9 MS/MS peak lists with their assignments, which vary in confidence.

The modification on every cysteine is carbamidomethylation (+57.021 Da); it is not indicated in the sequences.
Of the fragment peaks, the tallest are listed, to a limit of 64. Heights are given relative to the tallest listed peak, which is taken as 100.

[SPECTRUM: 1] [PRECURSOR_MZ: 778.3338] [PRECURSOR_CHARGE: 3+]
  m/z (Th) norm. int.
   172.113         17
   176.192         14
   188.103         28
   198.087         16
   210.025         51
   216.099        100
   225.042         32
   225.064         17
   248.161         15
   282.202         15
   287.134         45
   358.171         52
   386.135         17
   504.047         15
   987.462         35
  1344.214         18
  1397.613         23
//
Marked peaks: 216.10 (b2); 358.17 (b4); 287.13 (b3); 987.46 (y10); 188.10 (a2); 198.09 (b2-H2O); 248.16 (y2)
Peptide call: NTAAVSSENDNENGTANGSHDTK 0.60

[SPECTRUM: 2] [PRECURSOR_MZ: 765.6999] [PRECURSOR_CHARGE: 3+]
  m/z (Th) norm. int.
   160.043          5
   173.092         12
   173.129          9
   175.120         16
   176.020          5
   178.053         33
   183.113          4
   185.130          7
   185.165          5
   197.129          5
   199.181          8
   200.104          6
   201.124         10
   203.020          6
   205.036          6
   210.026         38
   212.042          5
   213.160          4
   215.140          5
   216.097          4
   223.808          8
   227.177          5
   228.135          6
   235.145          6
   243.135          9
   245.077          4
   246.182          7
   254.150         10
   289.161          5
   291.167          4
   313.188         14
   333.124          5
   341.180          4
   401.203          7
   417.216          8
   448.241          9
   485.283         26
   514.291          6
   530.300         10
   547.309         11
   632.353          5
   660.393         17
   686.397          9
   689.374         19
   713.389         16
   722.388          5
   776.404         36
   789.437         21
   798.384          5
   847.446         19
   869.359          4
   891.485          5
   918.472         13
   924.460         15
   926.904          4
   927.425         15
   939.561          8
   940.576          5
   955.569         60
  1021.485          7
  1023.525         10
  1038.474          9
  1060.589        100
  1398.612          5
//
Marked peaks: 927.43 (y8); 313.19 (b3); 1038.47 (y9-NH3); 185.13 (b2); 1398.61 (y12); 798.38 (y7); 926.90 (y16-NH3²⁺); 291.17 (y3)
Peptide call: LAQIQDDIDEVQENQQHGSK 0.90
Matched intensity: 8%

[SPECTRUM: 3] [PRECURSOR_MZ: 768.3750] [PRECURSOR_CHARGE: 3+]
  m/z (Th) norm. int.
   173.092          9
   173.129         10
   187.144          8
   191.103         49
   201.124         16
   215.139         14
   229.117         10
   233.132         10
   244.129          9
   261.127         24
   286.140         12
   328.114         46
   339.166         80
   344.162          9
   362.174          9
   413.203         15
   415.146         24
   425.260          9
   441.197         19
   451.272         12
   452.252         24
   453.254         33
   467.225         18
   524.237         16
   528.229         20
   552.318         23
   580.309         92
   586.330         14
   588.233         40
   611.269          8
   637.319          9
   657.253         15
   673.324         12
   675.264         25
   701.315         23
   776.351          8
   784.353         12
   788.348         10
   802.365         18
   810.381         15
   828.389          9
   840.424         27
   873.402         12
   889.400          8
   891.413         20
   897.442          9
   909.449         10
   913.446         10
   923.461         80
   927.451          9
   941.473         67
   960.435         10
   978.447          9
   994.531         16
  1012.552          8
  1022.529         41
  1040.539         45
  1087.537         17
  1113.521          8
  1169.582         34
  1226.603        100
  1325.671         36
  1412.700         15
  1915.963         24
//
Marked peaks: 1022.53 (b10); 524.24 (b5); 994.53 (a10); 909.45 (b9)
Peptide call: NQPSPGQSLINNTDITLYNDV 0.60

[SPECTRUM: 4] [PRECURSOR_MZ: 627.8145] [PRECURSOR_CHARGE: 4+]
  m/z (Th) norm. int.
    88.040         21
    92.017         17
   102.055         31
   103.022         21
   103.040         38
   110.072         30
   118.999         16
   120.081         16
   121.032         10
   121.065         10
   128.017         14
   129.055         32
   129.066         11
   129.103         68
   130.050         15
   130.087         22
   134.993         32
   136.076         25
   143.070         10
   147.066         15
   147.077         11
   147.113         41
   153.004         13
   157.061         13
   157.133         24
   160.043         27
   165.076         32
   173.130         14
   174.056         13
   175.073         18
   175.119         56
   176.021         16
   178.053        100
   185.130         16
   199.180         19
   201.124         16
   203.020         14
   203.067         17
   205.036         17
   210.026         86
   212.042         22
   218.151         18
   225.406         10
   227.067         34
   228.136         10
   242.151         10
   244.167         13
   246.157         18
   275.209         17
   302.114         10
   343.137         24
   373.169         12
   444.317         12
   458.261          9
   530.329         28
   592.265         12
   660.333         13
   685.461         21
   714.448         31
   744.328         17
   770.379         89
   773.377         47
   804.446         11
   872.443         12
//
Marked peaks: 129.10 (y1-H2O); 773.38 (y8); 147.11 (y1); 227.07 (b2-H2O); 102.06 (a1); 110.07 (H immonium); 130.09 (y1-NH3); 88.04 (D immonium); 218.15 (y2); 201.12 (y2-NH3); 130.05 (b1); 872.44 (y9)
Peptide call: [Acetyl]-SDSSEATVKRPLDAHVGPSENAAK 0.60

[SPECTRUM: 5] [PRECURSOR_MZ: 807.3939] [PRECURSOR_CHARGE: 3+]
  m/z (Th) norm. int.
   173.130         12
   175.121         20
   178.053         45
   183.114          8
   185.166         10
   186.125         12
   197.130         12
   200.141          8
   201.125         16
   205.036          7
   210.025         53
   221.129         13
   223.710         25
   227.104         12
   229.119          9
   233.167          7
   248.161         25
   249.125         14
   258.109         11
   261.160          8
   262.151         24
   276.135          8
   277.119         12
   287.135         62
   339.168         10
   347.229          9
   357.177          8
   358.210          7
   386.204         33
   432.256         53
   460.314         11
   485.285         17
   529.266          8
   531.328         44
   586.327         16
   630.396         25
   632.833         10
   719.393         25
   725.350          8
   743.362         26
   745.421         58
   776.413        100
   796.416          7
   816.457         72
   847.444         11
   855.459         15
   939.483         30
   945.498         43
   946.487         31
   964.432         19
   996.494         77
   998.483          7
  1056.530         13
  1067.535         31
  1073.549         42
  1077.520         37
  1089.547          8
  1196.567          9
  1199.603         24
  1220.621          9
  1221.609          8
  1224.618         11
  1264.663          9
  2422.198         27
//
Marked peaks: 776.41 (y8); 996.49 (y10); 287.14 (b6²⁺); 1077.52 (b10); 1067.54 (y11); 939.48 (y9); 248.16 (y2); 719.39 (y7); 964.43 (b9); 186.13 (b2); 460.31 (y4); 258.11 (EAG internal); 347.23 (y3); 1196.57 (y12)
Peptide call: GKTGNDYVELFEAGYGGSDLVTK 0.99
Matched intensity: 32%

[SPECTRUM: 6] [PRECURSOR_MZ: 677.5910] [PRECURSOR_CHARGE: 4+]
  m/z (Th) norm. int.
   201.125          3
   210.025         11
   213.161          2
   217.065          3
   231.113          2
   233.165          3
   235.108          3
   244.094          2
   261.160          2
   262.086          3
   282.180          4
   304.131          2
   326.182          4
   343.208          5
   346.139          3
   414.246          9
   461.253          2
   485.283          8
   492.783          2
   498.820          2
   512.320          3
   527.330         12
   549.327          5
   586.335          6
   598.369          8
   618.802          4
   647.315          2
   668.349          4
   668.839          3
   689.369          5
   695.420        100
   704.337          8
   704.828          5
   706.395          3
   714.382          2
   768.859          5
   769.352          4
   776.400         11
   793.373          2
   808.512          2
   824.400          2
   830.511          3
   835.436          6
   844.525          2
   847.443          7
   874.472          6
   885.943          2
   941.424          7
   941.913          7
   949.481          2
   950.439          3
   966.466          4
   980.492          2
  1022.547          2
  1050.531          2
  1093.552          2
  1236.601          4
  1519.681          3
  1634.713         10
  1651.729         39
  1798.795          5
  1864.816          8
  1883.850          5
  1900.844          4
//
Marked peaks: 695.42 (y7); 1651.73 (b15); 527.33 (y5); 1634.71 (b15-NH3); 414.25 (y4); 598.37 (y6); 704.34 (b13²⁺); 941.42 (b17-H2O²⁺); 941.91 (b17-NH3²⁺); 835.44 (b7); 586.34 (y11²⁺); 689.37 (b6-NH3); 343.21 (y3); 1798.80 (b16); 768.86 (b14²⁺); 282.18 (LPA internal); 1236.60 (b11); 326.18 (y3-NH3); 618.80 (b11²⁺); 706.40 (b6); 1519.68 (b14-NH3); 950.44 (b17²⁺); 512.32 (b4); 647.32 (b12²⁺); 808.51 (y8); 949.48 (b8); 1050.53 (b9); 244.09 (EN internal)
Peptide call: LRLEGHENTGEGNEDFTLPAIAPAR 0.99
Matched intensity: 67%

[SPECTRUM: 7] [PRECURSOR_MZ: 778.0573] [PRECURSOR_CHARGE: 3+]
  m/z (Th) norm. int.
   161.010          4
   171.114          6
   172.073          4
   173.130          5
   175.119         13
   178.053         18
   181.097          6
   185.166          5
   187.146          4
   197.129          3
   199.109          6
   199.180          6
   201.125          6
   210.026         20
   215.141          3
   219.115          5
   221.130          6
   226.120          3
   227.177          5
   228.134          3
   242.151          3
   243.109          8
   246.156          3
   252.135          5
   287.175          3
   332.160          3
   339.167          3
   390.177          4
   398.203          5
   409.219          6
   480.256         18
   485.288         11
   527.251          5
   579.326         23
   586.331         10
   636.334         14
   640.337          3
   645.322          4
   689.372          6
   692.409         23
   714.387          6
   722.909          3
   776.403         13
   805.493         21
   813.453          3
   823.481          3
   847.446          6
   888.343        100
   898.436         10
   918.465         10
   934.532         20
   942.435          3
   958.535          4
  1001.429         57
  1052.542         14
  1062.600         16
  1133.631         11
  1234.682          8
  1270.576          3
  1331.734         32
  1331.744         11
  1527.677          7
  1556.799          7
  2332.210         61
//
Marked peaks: 888.34 (b9); 1001.43 (b10); 1331.73 (y12); 579.33 (y5); 692.41 (y6); 805.49 (y7); 934.53 (y8); 480.26 (y4); 1062.60 (y9); 175.12 (y1); 1133.63 (y10); 1234.68 (y11); 1527.68 (b15); 181.10 (PT-H2O internal); 409.22 (y3); 171.11 (VA internal); 199.18 (LL-CO internal); 199.11 (PT internal); 227.18 (LL internal); 398.20 (PTAQ internal); 172.07 (GN internal); 246.16 (y2); 1270.58 (b13); 722.91 (y13²⁺)
Peptide call: SRDEGGNGDIPTAQELLVAYAR 0.99
Matched intensity: 56%

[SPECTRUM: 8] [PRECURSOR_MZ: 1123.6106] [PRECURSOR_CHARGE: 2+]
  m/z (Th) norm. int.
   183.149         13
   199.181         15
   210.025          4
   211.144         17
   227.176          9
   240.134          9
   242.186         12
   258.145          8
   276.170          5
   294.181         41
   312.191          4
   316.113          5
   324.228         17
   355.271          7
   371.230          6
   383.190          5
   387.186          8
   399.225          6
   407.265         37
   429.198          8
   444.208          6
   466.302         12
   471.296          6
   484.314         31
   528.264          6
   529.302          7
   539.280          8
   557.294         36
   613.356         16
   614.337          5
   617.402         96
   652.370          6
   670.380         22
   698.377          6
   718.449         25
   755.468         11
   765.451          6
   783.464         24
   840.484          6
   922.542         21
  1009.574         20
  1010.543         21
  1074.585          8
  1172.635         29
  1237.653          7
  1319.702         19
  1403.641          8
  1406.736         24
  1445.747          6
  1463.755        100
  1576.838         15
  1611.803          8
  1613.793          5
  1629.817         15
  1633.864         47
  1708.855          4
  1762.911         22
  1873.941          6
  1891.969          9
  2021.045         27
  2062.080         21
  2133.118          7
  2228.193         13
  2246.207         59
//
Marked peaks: 1463.76 (y13); 617.40 (y5); 2246.21 (precursor); 1633.86 (y15); 294.18 (y2); 407.27 (y3); 484.31 (b4); 1172.64 (y10); 718.45 (y6); 783.46 (b7); 1406.74 (y12); 670.38 (b6); 1762.91 (y16); 922.54 (y8); 1009.57 (y9); 1319.70 (y11); 324.23 (PIL internal); 211.14 (PI internal); 613.36 (b5); 1629.82 (b15); 1576.84 (y14); 199.18 (a2); 183.15 (PI-CO internal); 466.30 (b4-H2O); 242.19 (LK internal); 755.47 (a7); 227.18 (b2); 240.13 (KE-H2O internal); 1611.80 (b15-H2O); 1074.59 (b10); 387.19 (KEE internal); 258.15 (KE internal); 429.20 (EEGI internal); 1237.65 (b11); 2133.12 (y19); 355.27 (b3); 1873.94 (y17-H2O); 444.21 (KEEG internal); 471.30 (PILF internal); 765.45 (b7-H2O); 840.48 (b8); 1445.75 (y13-H2O); 371.23 (LKE internal); 652.37 (b6-H2O); 276.17 (y2-H2O); 316.11 (EEG internal); 312.19 (TPI internal); 1708.86 (b16-H2O)
Peptide call: ILKEEGIGSFYSGFTPILFK 0.99
Matched intensity: 83%

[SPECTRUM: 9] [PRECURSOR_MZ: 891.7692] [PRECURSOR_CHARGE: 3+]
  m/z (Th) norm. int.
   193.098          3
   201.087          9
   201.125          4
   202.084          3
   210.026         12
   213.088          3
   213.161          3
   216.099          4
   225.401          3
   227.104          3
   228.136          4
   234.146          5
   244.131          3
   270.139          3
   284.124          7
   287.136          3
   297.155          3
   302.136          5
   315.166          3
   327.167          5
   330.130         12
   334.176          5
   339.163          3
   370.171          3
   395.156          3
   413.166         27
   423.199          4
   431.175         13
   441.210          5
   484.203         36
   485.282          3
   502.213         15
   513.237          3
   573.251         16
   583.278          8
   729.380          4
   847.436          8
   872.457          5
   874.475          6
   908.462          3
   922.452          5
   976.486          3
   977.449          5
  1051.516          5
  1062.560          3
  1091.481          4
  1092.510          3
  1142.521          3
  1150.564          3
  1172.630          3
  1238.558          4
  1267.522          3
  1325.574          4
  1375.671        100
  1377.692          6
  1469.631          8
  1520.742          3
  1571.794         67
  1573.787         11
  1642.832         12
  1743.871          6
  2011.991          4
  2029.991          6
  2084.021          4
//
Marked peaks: 1375.67 (y12); 1571.79 (y14); 484.20 (b5-H2O); 413.17 (b4-H2O); 573.25 (b6); 502.21 (b5); 431.18 (b4); 1642.83 (y15); 330.13 (b3); 201.09 (b2); 2029.99 (y19); 1743.87 (y16); 872.46 (y16²⁺); 922.45 (y8); 302.14 (a3); 234.15 (y2); 2084.02 (y20-NH3); 216.10 (NT internal); 2011.99 (y19-H2O); 228.14 (VQ internal); 315.17 (TAAA internal); 227.10 (PE internal); 287.14 (ANT internal); 244.13 (TAA internal)
Peptide call: [Acetyl]-SAETAAANTATAPVPEVQEQESSKSK 0.90
Matched intensity: 67%

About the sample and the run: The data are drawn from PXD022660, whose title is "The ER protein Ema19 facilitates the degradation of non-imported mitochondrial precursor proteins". Species in the dataset: Chlamydomonas reinhardtii and Saccharomyces cerevisiae. Protease for the digest: trypsin. Measured on Q Exactive HF. Fragment peaks have been charge-reduced to 1+ wherever their charge could be determined.